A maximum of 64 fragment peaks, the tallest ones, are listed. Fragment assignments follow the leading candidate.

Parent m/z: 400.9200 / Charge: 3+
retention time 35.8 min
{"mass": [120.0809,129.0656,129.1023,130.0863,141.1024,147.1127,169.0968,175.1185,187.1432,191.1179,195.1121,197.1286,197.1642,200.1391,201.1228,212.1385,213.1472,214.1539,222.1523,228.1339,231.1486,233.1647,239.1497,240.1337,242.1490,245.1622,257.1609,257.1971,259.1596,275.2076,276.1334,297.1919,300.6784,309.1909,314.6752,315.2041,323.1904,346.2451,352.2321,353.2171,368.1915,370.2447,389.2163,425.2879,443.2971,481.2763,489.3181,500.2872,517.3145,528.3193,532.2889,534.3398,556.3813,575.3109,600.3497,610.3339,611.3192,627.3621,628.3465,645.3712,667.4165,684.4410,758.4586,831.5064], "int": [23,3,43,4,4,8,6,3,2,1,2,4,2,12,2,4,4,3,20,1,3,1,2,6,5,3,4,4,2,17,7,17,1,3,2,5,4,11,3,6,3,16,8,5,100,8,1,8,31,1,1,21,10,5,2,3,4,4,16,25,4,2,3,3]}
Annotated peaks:
b2-H2O++	120.0809
y1-H2O	129.1023
y1-NH3	130.0863
PA-CO internal	141.1024
y1	147.1127
PA internal	169.0968
AK internal	200.1391
QL-CO internal	214.1539
y4++	222.1523
b2-H2O	239.1497
b2-NH3	240.1337
QL internal	242.1490
b2	257.1609
y2-H2O	257.1971
b4++	259.1596
y2	275.2076
FQ internal	276.1334
PAK internal	297.1919
b5-NH3++	314.6752
b5++	323.1904
y3	346.2451
b3-H2O	352.2321
b3-NH3	353.2171
b3	370.2447
QLF internal	389.2163
y4-H2O	425.2879
y4	443.2971
a4	489.3181
b4-NH3	500.2872
b4	517.3145
y9-NH3++	528.3193
y5	556.3813
b5-H2O	627.3621
b5-NH3	628.3465
b5	645.3712
y6-NH3	667.4165
y6	684.4410
b6	758.4586
y7	831.5064
Peptide matches: {"KQLFQLPAKK": "99%"}
Modifications: none | Backbone bonds with an ion: 8 of 9 | Taxon: Homo sapiens

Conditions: The sample was sourced from Homo sapiens. Fragmentation method: HCD.